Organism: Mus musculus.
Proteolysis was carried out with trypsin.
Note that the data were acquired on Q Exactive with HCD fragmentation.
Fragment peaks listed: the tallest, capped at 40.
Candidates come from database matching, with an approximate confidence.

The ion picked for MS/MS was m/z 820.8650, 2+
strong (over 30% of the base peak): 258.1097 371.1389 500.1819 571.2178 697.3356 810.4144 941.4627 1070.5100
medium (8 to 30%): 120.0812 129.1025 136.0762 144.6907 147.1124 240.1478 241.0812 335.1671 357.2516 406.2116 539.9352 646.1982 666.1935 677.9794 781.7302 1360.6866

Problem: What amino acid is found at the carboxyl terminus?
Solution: The residue is lysine (K).

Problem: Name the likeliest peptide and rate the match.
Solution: [-17.0265]-QMQEAEMIYQAGMK, 99%

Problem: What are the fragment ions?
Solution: b3 (371.1389), y8 (941.4627), y6 (697.3356), b4 (500.1819), int(QE) (258.1097), b5 (571.2178), y9 (1070.5100), y7 (810.4144), y4 (406.2116), Y immonium (136.0762), y1-H2O (129.1025), y1 (147.1124)

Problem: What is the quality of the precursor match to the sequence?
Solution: Calc. m/z 820.8595, error +6.7 ppm.